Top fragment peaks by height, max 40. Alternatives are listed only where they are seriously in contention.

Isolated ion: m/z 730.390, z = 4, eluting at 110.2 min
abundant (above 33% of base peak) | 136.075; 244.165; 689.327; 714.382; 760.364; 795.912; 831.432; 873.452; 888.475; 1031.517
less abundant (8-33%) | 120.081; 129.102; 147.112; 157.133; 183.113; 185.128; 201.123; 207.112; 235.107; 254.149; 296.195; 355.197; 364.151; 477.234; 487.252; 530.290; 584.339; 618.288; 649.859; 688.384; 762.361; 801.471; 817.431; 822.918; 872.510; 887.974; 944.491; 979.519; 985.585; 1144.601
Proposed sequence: KSGEKPLLGGSLMEYAILSAIAAMNEPK (confidence 0.99)
Calculated mass: 2917.5293 Da
Share of listed intensity explained: 87%
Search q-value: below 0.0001
Species: Homo sapiens
Order not fixed by the main ion series: K1-K5, P6-L12, N25-E26
What each peak is: y(1) at 147.112, y(2) at 244.165, y(4) at 487.252, y(5) at 618.288, y(6) at 689.327, y(7) at 760.364, y(8) at 873.452, y(9) at 944.491, y(10) at 1031.517, y(11) at 1144.601, b(5) at 530.290, b(12) 2+ at 584.339, b(13) 2+ at 649.859, b(14) 2+ at 714.382, b(15) 2+ at 795.912, b(16) 2+ at 831.432, b(17) 2+ at 887.974, y(1)-H2O at 129.102, y(3)-H2O at 355.197, b(16)-NH3 2+ at 822.918, b(19)-NH3 2+ at 979.519, internal-AI-CO at 157.133, internal-SL-H2O at 183.113, internal-AI at 185.128, internal-SL at 201.123, internal-YA-CO at 207.112, internal-YA at 235.107, internal-EYA at 364.151, internal-EYAI at 477.234, immonium Y at 136.075, b(17) 2+ iso1 at 888.475

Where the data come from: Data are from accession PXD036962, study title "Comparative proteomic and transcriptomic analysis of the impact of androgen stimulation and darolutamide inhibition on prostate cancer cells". Sample origin: Homo sapiens. The sample: strain: VCaP; material: prostate cancer cell line. Proteolytic enzyme: trypsin. Mass spectrometer Q Exactive Plus, fragmentation HCD.